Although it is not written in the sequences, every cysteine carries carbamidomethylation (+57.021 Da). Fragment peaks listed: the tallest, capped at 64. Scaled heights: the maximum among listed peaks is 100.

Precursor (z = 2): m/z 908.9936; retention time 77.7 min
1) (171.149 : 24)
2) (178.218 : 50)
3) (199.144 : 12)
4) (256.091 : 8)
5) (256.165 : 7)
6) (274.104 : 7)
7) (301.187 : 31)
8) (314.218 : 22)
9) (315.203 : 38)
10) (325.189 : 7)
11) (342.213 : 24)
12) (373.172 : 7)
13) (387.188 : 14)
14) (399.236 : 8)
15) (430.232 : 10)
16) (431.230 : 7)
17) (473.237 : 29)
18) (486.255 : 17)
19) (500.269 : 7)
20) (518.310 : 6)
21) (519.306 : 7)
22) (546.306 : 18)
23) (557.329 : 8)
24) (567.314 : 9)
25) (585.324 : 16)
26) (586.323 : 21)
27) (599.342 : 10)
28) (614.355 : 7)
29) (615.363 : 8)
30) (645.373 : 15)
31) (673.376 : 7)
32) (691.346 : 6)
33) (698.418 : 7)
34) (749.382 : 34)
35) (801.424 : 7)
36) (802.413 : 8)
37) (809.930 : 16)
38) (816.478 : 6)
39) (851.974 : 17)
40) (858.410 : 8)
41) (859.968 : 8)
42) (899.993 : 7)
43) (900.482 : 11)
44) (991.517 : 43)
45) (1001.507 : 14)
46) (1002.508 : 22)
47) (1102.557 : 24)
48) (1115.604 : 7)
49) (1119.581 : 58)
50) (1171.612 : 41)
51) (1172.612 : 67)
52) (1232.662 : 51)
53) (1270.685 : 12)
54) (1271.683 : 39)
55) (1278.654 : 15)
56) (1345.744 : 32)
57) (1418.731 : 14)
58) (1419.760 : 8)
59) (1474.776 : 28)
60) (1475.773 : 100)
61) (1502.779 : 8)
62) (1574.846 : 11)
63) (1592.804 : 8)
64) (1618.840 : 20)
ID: VVGSELIQK[+114.0429]YLGDGPK
Certainty: 99%
Next best: none found
Elemental formula: C81H133N21O26 | Calculated mass: 1815.9731 Da | Mass error: -0.2 ppm | Bond coverage: 11 of 15 | Protein's organism: Homo sapiens | Residues whose order the peaks leave open: G12-D13, G14-K16
Labelled peaks:
171.15: a2
199.14: b2
256.09: int GSE-18
256.17: b3
274.10: int GSE
301.19: y3
325.19: b4-18
373.17: int VGSE
387.19: int GSEL
473.24: y5
557.33: a6
567.31: b6-18
585.32: b6
586.32: y6
673.38: y11^2
698.42: b7
749.38: y7
801.42: y14-17^2
809.93: y14^2
899.99: precursor-18^2
900.48: precursor-17^2
991.52: y8
1102.56: y9-17
1119.58: y9
1232.66: y10
1345.74: y11
1474.78: y12
1618.84: y14

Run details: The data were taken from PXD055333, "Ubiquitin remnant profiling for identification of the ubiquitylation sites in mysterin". The sample was taken from Homo sapiens. Sample conditions: strain: HEK293T; material: cells; genotype: mysterin RING finger mutant (H4014N) overexpression; extract: K-ε-GG ubiquitin remnant peptide enrichment. The peptides result from digestion with trypsin. The fragmentation method was HCD, and the measurements were made on Orbitrap Fusion Lumos.